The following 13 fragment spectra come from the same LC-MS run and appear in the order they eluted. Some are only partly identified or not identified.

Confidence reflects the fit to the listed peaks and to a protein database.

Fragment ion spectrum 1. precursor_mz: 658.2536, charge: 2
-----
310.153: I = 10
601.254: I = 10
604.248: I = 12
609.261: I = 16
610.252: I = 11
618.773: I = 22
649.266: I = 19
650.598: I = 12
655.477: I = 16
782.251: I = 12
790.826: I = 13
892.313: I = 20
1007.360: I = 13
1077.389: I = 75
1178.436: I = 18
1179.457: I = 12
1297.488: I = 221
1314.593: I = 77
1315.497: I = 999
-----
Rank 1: HTANY[+79.9663]DTEER, 90%
Fragment assignments: y6 at 892.313; y8 at 1077.389; y9 at 1178.436; b3 at 310.153; b6 at 782.251; parent-H3PO4 2+ at 609.261; parent at 1315.497

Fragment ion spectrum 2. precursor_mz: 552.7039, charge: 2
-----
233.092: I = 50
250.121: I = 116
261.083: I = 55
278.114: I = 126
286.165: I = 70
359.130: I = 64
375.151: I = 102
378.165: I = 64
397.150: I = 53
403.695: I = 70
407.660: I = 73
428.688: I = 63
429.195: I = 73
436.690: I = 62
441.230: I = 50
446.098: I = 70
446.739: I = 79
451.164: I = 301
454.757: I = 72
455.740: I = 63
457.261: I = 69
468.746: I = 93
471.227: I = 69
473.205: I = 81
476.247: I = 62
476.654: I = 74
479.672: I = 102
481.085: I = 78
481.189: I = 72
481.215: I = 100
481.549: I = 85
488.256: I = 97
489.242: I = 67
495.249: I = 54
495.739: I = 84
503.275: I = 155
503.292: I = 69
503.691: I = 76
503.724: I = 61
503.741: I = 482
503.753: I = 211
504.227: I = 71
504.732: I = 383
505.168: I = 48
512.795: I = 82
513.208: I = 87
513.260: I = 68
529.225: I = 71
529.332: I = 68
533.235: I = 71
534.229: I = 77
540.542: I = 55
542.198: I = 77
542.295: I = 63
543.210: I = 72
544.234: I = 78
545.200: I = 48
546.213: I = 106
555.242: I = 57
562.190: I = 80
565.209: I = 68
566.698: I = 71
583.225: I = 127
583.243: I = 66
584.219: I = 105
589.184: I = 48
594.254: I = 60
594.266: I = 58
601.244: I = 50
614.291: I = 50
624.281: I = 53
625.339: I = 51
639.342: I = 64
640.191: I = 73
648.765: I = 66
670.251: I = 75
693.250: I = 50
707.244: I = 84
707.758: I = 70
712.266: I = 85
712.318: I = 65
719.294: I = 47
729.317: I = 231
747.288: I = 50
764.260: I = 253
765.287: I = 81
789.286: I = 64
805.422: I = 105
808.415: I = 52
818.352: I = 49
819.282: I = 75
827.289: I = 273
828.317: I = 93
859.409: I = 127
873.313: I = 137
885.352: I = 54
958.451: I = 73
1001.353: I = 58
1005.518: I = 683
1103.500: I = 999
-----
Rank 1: NYDESGS[+79.9663]PR, 70%; NYDES[+79.9663]GSPR, 15%
These differ only in where the modification sits.
Fragment assignments under the best match: y5 at 583.225; y6 at 712.266; y7 at 827.289; b2 at 278.114; y5-H2O at 565.209; y6-H3PO4 at 614.291; y7-H3PO4 at 729.317; b2-NH3 at 261.083; a2 at 250.121; parent-H3PO4 2+ at 503.724; parent-H3PO4 2+ isotope at 504.227

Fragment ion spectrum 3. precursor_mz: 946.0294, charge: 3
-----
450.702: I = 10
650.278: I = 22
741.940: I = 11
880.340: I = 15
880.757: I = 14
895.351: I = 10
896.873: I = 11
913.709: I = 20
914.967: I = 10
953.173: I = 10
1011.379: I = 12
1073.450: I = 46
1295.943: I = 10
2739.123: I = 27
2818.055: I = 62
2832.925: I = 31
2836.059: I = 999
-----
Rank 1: NDRDQHTDSTQSANS[+79.9663]S[+79.9663]PDEDTEVK, 15%; NDRDQHTDSTQS[+79.9663]ANSS[+79.9663]PDEDTEVK, 10%; NDRDQHTDS[+79.9663]TQSANSS[+79.9663]PDEDTEVK, 5%; NDRDQHTDSTQSANSS[+79.9663]PDEDT[+79.9663]EVK, 5%; other, 65%
These differ only in where the modification sits.
Fragment assignments under the best match: b22 2+ at 1295.943; parent at 2836.059

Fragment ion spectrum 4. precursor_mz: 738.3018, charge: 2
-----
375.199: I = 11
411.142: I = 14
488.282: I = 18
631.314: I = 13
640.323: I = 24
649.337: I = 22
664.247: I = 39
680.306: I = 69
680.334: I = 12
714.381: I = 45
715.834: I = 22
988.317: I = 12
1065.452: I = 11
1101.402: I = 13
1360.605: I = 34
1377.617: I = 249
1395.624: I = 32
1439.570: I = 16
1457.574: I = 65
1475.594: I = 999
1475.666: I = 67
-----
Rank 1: SRS[+79.9663]PSS[+79.9663]PELNNK, 50%; S[+79.9663]RSPSS[+79.9663]PELNNK, 20%; SRS[+79.9663]PS[+79.9663]SPELNNK, 10%; other, 20%
These differ only in where the modification sits.
Fragment assignments under the best match: y3 at 375.199; y4 at 488.282; y6 at 714.381; y9 at 1065.452; b3 at 411.142; b8 at 988.317; b9 at 1101.402; b6-H3PO4 at 664.247; parent at 1475.594

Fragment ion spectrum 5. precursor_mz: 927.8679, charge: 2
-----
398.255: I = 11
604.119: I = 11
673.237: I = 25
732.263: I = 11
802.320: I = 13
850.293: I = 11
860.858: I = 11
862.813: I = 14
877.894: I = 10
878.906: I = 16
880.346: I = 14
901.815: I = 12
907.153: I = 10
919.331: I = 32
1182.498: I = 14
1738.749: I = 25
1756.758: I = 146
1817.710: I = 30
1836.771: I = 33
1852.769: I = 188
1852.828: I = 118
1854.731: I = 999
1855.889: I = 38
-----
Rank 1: AHS[+79.9663]PAEGASVESSS[+79.9663]PGPK, 35%; AHS[+79.9663]PAEGASVESS[+79.9663]SPGPK, 10%; AHS[+79.9663]PAEGASVES[+79.9663]SSPGPK, 10%; AHS[+79.9663]PAEGAS[+79.9663]VESSSPGPK, 5%; other, 40%
These differ only in where the modification sits.
Fragment assignments under the best match: y12 at 1182.498; b6 at 673.237; parent at 1854.731

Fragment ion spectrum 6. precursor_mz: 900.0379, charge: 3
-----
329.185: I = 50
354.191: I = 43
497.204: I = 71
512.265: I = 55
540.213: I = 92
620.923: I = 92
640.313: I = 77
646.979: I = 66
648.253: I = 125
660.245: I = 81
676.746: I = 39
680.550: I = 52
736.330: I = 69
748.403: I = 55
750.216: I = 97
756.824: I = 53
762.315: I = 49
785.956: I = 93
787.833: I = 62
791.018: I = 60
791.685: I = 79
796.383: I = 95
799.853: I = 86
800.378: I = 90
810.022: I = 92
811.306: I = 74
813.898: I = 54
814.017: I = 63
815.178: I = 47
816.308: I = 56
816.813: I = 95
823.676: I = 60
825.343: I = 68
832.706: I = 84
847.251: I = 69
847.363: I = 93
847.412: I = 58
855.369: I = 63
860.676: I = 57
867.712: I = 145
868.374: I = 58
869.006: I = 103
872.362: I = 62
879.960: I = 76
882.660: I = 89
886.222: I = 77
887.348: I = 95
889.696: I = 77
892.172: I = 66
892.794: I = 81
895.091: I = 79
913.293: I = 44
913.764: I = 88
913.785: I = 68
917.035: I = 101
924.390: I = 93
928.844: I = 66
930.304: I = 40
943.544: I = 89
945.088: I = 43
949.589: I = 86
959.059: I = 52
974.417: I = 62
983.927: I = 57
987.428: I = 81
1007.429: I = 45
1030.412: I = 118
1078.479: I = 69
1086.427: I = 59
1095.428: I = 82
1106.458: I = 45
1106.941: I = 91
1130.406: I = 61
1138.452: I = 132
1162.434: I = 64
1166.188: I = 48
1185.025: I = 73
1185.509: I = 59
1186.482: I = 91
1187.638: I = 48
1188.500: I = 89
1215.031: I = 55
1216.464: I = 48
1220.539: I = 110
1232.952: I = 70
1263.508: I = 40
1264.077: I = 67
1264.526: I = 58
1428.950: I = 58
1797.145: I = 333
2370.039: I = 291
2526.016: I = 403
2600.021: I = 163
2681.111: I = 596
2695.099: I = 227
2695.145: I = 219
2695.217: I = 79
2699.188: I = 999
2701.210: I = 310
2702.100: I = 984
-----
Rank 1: ATGPPSQNSNIGTGRGSEGDC[+57.0215]S[+79.9663]PEDK, 85%; ATGPPSQNSNIGTGRGS[+79.9663]EGDC[+57.0215]SPEDK, 5%
These differ only in where the modification sits.
Fragment assignments under the best match: y7 at 930.304; y15 2+ at 816.308; y19 2+ at 1030.412; y22 2+ at 1186.482; y23 3+ at 823.676; y24 at 2526.016; y24 2+ at 1263.508; y11-H3PO4 at 1162.434; y18-H3PO4 2+ at 924.390; b8-NH3 at 736.330; b18-H2O 2+ at 847.412; y15 2+ isotope at 816.813

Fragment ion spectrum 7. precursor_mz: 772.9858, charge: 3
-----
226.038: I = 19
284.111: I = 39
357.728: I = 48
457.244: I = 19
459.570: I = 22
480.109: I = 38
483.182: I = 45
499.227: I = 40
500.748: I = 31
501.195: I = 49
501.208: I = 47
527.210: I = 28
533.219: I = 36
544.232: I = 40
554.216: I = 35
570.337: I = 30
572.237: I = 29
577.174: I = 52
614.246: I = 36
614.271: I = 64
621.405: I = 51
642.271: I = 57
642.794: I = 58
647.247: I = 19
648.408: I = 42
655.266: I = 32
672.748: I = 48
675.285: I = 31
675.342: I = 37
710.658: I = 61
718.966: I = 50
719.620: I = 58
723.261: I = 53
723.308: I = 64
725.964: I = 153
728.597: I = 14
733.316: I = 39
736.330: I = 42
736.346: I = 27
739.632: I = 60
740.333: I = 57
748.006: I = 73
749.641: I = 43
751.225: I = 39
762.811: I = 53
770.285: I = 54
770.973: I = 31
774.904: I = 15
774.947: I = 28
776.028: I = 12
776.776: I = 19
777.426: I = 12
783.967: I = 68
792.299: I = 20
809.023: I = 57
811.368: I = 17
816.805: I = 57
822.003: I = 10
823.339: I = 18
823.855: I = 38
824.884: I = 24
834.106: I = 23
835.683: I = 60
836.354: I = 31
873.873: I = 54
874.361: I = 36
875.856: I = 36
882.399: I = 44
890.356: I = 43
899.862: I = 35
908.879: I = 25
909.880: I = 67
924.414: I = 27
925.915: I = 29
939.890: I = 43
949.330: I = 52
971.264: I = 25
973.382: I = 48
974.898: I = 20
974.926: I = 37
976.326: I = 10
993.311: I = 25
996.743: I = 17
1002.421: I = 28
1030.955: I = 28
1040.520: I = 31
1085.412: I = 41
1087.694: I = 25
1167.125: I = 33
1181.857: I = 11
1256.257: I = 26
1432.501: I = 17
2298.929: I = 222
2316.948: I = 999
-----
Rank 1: AAGDGEATTPEERES[+79.9663]PTVS[+79.9663]PR, 60%; AAGDGEATT[+79.9663]PEERESPTVS[+79.9663]PR, 15%; AAGDGEAT[+79.9663]TPEERESPTVS[+79.9663]PR, 5%; other, 20%
These differ only in where the modification sits.
Fragment assignments under the best match: y6 at 736.346; y15 2+ at 908.879; b6 at 501.195; b7 at 572.237; b17 2+ at 890.356; b18 2+ at 939.890; y16-H3PO4 2+ at 924.414; b6-H2O at 483.182; b7-H2O at 554.216; b8-H2O at 655.266; a7 at 544.232; parent-H3PO4 3+ at 740.333; parent at 2316.948

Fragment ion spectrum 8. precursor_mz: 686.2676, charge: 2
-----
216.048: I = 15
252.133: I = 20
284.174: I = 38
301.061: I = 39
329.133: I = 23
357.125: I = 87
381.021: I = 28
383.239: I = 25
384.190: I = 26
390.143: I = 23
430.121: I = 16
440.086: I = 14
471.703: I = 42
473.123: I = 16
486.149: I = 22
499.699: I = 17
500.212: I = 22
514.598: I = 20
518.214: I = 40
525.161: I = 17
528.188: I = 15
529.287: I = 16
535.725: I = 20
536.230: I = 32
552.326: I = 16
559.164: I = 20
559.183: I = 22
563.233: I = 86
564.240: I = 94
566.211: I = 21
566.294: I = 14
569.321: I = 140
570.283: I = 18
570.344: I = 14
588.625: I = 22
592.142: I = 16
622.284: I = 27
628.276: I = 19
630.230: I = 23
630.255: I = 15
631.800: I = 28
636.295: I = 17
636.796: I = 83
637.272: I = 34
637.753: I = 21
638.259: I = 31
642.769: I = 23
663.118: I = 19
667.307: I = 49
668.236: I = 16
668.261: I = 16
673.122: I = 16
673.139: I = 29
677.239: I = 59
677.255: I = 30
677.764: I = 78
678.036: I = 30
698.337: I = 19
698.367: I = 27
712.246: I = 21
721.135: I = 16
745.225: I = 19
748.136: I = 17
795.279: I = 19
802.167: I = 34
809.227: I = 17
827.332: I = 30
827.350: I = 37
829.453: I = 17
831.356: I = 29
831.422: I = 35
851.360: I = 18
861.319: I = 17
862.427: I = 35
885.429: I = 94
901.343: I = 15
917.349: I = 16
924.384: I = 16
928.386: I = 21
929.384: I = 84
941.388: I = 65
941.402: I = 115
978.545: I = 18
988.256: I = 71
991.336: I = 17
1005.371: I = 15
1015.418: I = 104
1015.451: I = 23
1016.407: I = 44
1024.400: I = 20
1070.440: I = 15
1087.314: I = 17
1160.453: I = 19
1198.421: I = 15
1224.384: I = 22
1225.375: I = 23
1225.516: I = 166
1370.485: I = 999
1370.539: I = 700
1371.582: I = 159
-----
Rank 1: IY[+79.9663]STC[+57.0215]TDFER, 90%
Fragment assignments: y5 at 667.307; y6 at 827.332; y7 at 928.386; y8 at 1015.418; b2 at 357.125; y8-NH3 2+ at 499.699

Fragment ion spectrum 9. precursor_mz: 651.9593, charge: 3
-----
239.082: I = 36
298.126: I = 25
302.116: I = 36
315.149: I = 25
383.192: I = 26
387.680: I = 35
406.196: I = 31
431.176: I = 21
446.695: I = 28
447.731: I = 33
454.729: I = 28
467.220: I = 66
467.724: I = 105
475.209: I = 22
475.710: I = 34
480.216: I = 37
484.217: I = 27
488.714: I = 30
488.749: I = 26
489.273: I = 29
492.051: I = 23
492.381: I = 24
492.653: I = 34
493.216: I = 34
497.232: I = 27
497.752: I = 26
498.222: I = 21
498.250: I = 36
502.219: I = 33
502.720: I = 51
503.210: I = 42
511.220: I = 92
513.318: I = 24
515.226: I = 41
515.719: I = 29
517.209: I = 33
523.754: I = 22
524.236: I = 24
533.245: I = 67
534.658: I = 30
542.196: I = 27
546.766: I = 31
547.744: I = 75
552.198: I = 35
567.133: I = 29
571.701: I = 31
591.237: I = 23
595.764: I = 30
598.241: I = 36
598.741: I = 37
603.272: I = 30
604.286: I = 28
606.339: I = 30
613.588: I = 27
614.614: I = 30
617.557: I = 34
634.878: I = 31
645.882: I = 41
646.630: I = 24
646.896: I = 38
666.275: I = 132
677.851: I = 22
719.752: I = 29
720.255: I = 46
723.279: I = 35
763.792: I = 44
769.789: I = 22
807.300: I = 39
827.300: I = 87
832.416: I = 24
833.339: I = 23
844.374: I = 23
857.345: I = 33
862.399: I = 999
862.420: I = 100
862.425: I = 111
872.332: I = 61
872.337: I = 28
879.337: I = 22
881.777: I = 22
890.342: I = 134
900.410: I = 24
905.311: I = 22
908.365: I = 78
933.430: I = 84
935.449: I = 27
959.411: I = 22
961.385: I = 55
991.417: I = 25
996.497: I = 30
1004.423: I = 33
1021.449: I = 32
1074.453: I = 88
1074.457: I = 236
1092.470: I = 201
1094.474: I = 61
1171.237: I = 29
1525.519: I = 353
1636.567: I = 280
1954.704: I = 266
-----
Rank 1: EERS[+79.9663]PQTLAPVGEDAM[+15.9949]K, 90%
Fragment assignments: y4 at 480.216; y6 at 666.275; y8 at 862.399; y9 at 933.430; y9 2+ at 467.220; y10 2+ at 523.754; b6 at 807.300; b7 at 908.365; b8 at 1021.449; b8 2+ at 511.220; b9 at 1092.470; y5-H2O at 591.237; y8-H2O at 844.374; b4-H3PO4 at 484.217; b7-H2O at 890.342; b8-NH3 at 1004.423; b8-H2O 2+ at 502.219; b9-H2O at 1074.457; b9-H3PO4 2+ at 497.752; internal PVGE at 383.192; internal PVGED at 498.222

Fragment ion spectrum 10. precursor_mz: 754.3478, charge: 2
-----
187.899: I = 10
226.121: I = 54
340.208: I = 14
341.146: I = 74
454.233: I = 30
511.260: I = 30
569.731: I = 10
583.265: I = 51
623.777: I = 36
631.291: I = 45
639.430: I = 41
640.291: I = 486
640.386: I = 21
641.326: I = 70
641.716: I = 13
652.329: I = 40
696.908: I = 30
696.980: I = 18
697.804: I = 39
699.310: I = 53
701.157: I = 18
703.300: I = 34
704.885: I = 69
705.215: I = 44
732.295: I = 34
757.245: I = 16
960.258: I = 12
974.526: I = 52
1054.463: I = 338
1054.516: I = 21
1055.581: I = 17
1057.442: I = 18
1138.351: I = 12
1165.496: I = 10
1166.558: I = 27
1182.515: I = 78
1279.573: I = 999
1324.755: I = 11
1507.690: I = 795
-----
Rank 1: IDPQPTSLEHY[+79.9663]K, 90%
Fragment assignments: y8 at 1054.463; y9 at 1182.515; y10 at 1279.573; y10 2+ at 640.291; y11 2+ at 697.804; b4 at 454.233; b6 at 652.329; y9-NH3 at 1165.496; y10-H2O 2+ at 631.291; parent at 1507.690; internal PQ at 226.121; internal DPQ at 341.146

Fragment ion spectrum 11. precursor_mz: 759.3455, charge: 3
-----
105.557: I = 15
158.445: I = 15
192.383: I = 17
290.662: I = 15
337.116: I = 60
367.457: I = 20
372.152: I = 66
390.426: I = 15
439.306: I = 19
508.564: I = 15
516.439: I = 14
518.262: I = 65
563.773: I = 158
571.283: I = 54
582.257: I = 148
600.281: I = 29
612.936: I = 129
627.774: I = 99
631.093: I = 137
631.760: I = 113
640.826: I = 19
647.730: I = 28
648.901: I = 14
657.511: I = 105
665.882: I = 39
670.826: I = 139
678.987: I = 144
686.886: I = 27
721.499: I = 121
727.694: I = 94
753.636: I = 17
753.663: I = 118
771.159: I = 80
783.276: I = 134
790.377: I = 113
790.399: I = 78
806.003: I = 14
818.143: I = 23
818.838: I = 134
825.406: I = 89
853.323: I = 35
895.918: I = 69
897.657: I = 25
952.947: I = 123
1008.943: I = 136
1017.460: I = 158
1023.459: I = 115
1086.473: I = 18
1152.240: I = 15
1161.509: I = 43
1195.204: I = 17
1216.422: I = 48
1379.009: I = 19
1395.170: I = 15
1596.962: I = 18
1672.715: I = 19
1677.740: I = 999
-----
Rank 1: DQQNLPYGVTPAS[+79.9663]PSGHSQGR, 30%; DQQNLPY[+79.9663]GVTPASPSGHSQGR, 20%; DQQNLPYGVT[+79.9663]PASPSGHSQGR, 10%; other, 40%
These differ only in where the modification sits.
Fragment assignments under the best match: y8 at 825.406; y16 at 1677.740; y17 2+ at 895.918; y18 2+ at 952.947; b3 at 372.152; y16-H3PO4 2+ at 790.377; b5-NH3 at 582.257; parent-NH3 3+ at 753.663; internal PYGVT at 518.262

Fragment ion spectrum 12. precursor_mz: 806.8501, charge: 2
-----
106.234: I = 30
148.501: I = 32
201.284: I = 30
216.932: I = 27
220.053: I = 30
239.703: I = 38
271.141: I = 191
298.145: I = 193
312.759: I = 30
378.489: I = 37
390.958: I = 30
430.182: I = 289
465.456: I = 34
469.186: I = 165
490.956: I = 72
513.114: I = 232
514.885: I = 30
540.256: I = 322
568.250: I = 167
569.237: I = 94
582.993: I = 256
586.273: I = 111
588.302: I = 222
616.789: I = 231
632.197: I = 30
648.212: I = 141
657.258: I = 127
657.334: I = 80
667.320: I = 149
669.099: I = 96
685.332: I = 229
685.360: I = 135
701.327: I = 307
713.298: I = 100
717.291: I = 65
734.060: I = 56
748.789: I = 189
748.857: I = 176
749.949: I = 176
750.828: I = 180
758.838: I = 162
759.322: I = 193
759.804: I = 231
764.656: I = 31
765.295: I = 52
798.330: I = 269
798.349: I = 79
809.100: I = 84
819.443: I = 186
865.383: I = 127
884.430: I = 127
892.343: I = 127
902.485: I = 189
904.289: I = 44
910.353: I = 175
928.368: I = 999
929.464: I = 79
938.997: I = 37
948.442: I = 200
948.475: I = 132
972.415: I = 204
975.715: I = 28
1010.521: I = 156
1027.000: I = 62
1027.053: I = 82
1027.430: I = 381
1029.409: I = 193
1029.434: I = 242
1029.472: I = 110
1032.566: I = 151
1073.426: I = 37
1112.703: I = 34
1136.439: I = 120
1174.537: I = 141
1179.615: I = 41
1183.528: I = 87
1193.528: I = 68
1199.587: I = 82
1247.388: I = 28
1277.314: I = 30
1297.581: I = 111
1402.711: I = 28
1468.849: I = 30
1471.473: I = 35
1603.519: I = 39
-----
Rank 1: EWNGVVSESDS[+79.9663]PVK, 70%; EWNGVVSES[+79.9663]DSPVK, 20%
These differ only in where the modification sits.
Fragment assignments under the best match: y8 at 928.368; y9 at 1027.430; y11 at 1183.528; y12 at 1297.581; b5 at 586.273; b6 at 685.332; y8-H2O at 910.353; y9-H3PO4 at 929.464; y12-H3PO4 at 1199.587; b4-H2O at 469.186; b5-H2O at 568.250; b5-NH3 at 569.237; b6-H2O at 667.320; a6 at 657.334; parent-NH3 2+ at 798.330; internal NGV at 271.141

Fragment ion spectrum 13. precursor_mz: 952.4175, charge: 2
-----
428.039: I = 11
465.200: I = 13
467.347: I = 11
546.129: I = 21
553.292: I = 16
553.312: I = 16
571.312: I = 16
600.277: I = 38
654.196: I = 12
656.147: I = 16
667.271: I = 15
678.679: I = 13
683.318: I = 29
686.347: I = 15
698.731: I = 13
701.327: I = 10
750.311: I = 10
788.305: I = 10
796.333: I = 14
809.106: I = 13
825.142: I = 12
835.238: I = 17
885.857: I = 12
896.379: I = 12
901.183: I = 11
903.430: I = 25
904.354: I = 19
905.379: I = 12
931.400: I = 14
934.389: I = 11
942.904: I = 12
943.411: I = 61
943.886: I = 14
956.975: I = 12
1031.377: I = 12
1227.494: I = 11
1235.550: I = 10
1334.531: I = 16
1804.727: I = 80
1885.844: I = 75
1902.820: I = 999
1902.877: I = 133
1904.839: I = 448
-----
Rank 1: VDGGLQMGS[+79.9663]ERMEMRK, 60%; other, 40%
Fragment assignments: y10 at 1334.531; y15 at 1804.727; b7 at 701.327; b7-H2O at 683.318; parent-H3PO4 2+ at 903.430; parent-H2O 2+ at 943.411; parent-NH3 2+ at 943.886

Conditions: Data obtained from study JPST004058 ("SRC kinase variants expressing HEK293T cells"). Organism: Homo sapiens. Recorded for this sample: strain: HEK293T; material: cell lysate; extract: TiO2 phosphopeptide enrichment. Protease used: trypsin.